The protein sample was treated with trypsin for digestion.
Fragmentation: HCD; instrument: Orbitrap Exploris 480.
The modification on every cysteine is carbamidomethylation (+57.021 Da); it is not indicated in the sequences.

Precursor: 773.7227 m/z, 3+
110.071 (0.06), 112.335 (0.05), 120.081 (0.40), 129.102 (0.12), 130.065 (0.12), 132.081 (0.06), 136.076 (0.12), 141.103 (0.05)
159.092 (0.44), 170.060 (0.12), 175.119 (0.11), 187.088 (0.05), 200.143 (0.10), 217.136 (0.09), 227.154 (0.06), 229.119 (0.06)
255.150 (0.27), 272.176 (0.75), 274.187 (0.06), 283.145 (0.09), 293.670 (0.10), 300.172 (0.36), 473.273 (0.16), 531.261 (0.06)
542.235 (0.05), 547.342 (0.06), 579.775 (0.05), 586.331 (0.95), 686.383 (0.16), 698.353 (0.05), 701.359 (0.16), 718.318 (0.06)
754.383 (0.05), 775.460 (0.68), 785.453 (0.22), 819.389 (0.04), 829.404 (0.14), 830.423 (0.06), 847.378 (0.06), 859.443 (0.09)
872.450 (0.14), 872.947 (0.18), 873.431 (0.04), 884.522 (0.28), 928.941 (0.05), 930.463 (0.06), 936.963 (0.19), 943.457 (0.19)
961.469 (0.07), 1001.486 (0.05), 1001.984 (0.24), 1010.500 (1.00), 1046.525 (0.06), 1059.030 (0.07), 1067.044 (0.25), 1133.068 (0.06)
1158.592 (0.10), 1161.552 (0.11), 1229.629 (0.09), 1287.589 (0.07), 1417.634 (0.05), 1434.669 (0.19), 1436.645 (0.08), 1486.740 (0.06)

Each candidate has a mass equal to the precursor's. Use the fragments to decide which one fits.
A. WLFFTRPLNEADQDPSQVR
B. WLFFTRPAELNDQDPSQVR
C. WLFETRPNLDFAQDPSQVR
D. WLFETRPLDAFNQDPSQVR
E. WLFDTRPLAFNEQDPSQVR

The answer is D, WLFETRPLDAFNQDPSQVR.

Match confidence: almost certain
Marked peaks: 120.081 = immonium F | 159.092 = immonium W | 175.119 = y1+ | 229.119 = int LD | 272.176 = a2+ | 274.187 = y2+ | 293.670 = y5++ | 300.172 = b2+ | 586.331 = y5+ | 701.359 = y6+ | 829.404 = y7+ | 872.450 = y15++ | 872.947 = y15++ iso1 | 936.963 = y16++ | 943.457 = y8+ | 1001.486 = y17-H2O++ | 1001.984 = y17-NH3++ | 1010.500 = y17++ | 1067.044 = y18++ | 1158.592 = b9+ | 1161.552 = y10+ | 1229.629 = b10+ | 1486.740 = y13+
Likely also present: GHFEAFGTLTDCVVVVNPQTK, 3+, precursor 773.72. Ions: 473.273 = y4+ | 542.235 = b5+ | 686.383 = y6+ | 785.453 = y7+ | 847.378 = b8+ | 884.522 = y8+